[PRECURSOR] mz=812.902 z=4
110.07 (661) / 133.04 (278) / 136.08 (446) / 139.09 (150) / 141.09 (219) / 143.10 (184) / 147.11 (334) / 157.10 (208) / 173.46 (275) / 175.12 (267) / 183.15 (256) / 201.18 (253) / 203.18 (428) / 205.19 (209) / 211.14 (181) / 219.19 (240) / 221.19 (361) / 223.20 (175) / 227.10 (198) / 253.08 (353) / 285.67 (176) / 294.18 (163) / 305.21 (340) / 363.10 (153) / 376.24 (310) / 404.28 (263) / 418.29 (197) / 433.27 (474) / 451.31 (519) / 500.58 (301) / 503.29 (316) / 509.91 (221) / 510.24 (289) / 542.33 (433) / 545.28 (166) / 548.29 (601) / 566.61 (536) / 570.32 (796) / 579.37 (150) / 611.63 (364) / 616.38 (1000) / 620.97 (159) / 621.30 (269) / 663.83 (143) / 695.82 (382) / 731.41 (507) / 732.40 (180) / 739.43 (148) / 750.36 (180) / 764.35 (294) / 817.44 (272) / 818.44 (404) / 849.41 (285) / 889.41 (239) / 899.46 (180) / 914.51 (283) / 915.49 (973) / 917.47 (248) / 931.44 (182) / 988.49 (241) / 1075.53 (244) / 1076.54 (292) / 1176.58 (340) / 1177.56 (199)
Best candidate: (+304.21)-AGHPFM(+15.99)WNEHLGYVLTC(+57.02)PSN(+0.98)LGTGLR, 80% / (+304.21)-AGHP(+15.99)FMWNEHLGYVLTC(+57.02)PSN(+0.98)LGTGLR, 10% / (+304.21)-AGHPFMW(+15.99)NEHLGYVLTC(+57.02)PSN(+0.98)LGTGLR, 5%
The peaks do not settle the modification site.
Peak assignments (first sequence): 175.12 y1 +R, 503.29 y5, 616.38 y6 +L, 731.41 y7 +N(+0.98), 818.44 y8 +S, 915.49 y9 +P, 1075.53 y10 +C(+57.02), 1176.58 y11 +T, 376.24 b1 +(+304.21)-A, 433.27 b2 +G, 570.32 b3 +H, 285.67 b3++, 695.82 b9++, 764.35 b10++ +H, 509.91 b10+++, 849.41 b12++ +LG, 566.61 b12+++, 620.97 b13+++ +Y, 542.33 a3, 110.07 H immonium, 133.04 C(cam) immonium, 136.08 Y immonium, 510.24 b10+++ isotope, 621.30 b13+++ isotope, 1076.54 y10 isotope

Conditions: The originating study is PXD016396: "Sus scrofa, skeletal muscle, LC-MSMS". Biological source: Sus scrofa domesticus. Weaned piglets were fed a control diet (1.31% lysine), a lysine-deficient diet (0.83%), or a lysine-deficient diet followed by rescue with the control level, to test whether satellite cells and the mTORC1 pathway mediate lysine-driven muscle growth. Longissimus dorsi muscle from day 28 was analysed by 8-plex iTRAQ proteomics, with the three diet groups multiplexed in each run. The sample: run type: fraction series; strain: Duroc x Landrace x Large White crossbred; material: longissimus dorsi skeletal muscle; multiplexed diets: control (1.31% lysine), lysine deficiency (0.83% lysine), lysine rescue, pooled reference; fraction: 12. Protease for the digest: trypsin. Data were collected with HCD fragmentation on Orbitrap Fusion.